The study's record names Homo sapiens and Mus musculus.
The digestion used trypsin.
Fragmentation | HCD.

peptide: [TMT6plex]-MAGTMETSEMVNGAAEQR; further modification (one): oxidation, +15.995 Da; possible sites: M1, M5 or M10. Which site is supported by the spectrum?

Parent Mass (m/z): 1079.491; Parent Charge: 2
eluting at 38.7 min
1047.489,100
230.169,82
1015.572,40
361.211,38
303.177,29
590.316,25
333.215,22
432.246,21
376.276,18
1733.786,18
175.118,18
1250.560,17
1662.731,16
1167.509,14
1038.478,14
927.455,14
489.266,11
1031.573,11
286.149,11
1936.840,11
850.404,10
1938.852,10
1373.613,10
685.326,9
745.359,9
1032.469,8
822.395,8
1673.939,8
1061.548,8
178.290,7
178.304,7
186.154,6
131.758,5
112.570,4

ion(s): b6 at 850.404, b8 at 1038.478 and b9 at 1167.509 | fits: M10 | does not fit: M5. The observation of b1 at 361.211, b2 at 432.246 and b4 at 590.316 is consistent with M10 and inconsistent with M1. The modification lies on M10, hence [TMT6plex]-MAGTMETSEM[Oxidation]VNGAAEQR.

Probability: 0.99
Assigned peaks:
175.118 → y1
230.169 → intact tag
286.149 → y2-NH3
303.177 → y2
333.215 → a1
361.211 → b1
432.246 → b2
489.266 → b3
590.316 → b4
745.359 → y7
850.404 → b6
1038.478 → b8
1047.489 → p-CH4SO 2+
1167.509 → b9
1250.560 → b10-CH4SO
1662.731 → y16-CH4SO